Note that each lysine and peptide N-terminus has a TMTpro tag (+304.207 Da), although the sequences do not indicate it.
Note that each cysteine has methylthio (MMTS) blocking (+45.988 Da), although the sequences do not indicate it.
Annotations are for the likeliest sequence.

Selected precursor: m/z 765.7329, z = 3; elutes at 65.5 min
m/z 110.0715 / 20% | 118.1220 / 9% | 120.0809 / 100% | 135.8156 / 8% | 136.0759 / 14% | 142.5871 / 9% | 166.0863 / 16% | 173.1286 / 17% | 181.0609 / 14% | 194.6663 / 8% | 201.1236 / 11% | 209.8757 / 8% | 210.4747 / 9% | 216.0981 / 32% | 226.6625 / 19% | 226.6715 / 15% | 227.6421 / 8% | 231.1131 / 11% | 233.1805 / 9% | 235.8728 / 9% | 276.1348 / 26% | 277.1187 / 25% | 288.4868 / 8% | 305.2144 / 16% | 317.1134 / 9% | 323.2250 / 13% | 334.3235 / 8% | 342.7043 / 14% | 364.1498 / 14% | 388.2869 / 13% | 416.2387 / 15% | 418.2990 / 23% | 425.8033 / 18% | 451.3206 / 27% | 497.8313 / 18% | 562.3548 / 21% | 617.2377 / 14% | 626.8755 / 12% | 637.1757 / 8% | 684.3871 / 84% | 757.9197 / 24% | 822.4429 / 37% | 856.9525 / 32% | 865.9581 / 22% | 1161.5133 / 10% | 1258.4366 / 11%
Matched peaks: 120.0809: imm. F | 166.0863: y1 | 173.1286: int(SL-28) | 201.1236: int(SL) | 216.0981: int(SQ) | 276.1348: y2-18 | 277.1187: y2-17 | 305.2144: tag ion | 364.1498: y3-17 | 418.2990: b1 | 425.8033: b2^2+ | 497.8313: b4^2+ | 562.3548: b5^2+ | 626.8755: b6^2+ | 684.3871: b7^2+ | 757.9197: b8^2+ | 822.4429: b9^2+ | 856.9525: b10-18^2+ | 865.9581: b10^2+
Peptide call: IKSGEEDFESLASQF - 99%
Modified residues: only the fixed ones; Calculated monoisotopic mass: 2294.1927 Da; Mass error: -6.9 ppm; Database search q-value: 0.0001; Order not fixed by the main ion series: S3-G4, L11-Q14

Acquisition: Taxon: Homo sapiens. Experimental condition: strain: LNCaP; material: nuclear lysate. Protein digestion was performed with trypsin. MS instrument: Orbitrap Exploris 480 | fragmentation: HCD.